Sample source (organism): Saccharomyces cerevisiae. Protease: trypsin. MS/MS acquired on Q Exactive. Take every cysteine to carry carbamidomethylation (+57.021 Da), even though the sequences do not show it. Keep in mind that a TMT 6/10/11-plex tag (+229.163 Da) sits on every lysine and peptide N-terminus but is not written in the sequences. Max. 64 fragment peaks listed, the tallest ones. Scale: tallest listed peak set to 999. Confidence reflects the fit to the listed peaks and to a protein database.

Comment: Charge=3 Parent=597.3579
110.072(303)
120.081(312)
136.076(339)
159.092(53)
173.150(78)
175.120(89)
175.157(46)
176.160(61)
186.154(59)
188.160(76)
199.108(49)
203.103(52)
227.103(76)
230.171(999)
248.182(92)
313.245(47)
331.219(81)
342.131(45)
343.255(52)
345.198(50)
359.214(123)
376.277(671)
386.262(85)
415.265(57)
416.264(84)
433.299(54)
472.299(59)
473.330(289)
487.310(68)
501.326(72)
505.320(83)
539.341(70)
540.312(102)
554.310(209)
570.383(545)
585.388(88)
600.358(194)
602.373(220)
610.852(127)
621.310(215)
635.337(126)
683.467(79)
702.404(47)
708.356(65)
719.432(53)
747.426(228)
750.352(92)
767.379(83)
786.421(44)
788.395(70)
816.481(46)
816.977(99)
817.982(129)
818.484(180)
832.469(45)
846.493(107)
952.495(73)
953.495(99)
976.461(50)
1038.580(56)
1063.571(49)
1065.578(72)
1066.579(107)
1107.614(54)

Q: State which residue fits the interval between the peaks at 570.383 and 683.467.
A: The two peaks differ by 113.084; this matches leucine or isoleucine (L/I), residue mass 113.084.

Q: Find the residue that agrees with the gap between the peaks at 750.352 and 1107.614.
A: They sit 357.262 apart, and that matches lysine (K) with a TMT 6/10/11-plex tag (residue mass 357.258).

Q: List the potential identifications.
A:
#1 EFDEKLPPK [99%]

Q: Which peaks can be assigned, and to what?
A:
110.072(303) ?
120.081(312) immonium F
136.076(339) ?
159.092(53) ?
173.150(78) ?
175.120(89) ?
175.157(46) ?
176.160(61) ?
186.154(59) ?
188.160(76) ?
199.108(49) ?
203.103(52) ?
227.103(76) ?
230.171(999) tag ion
248.182(92) ?
313.245(47) ?
331.219(81) a1
342.131(45) ?
343.255(52) ?
345.198(50) ?
359.214(123) b1
376.277(671) y1
386.262(85) ?
415.265(57) ?
416.264(84) ?
433.299(54) ?
472.299(59) ?
473.330(289) y2
487.310(68) ?
501.326(72) ?
505.320(83) ?
539.341(70) ?
540.312(102) ?
554.310(209) b5^2
570.383(545) y3
585.388(88) y6^2
600.358(194) ?
602.373(220) ?
610.852(127) b6^2
621.310(215) b3
635.337(126) ?
683.467(79) y4
702.404(47) ?
708.356(65) ?
719.432(53) ?
747.426(228) ?
750.352(92) b4
767.379(83) ?
786.421(44) ?
788.395(70) ?
816.481(46) ?
816.977(99) ?
817.982(129) ?
818.484(180) ?
832.469(45) ?
846.493(107) ?
952.495(73) ?
953.495(99) ?
976.461(50) ?
1038.580(56) ?
1063.571(49) ?
1065.578(72) ?
1066.579(107) ?
1107.614(54) b5

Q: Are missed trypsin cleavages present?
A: 1, after K5.

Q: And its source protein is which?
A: ARS-binding factor 2, mitochondrial (ABF2, Q02486), residues 109 to 117.

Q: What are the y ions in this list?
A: y1, y2, y3, y4 and y6.